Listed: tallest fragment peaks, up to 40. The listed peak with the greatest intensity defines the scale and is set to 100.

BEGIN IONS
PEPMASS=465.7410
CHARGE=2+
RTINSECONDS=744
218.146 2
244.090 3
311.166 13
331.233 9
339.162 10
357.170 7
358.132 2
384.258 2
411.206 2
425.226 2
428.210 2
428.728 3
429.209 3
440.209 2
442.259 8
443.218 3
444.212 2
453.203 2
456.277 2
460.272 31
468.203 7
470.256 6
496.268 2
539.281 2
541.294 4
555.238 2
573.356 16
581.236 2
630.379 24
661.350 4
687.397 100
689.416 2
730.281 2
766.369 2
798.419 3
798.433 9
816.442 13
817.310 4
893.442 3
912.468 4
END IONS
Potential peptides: {"ENINEIAK": "98%"}
Modified residues: none
Bonds covered: 5 of 7
Observed mass: 929.467 Da
Stretches of unproven order: E1-N2, A7-K8
Peak identities: y2 218.146, b2 244.090, y3 331.233, b3-H2O 339.162, b3 357.170, internal-NEIA 428.210, y4-H2O 442.259, b4-H2O 453.203, y4 460.272, internal-INEI 470.256, y6 687.397, b7-H2O 766.369

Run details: Digested with trypsin.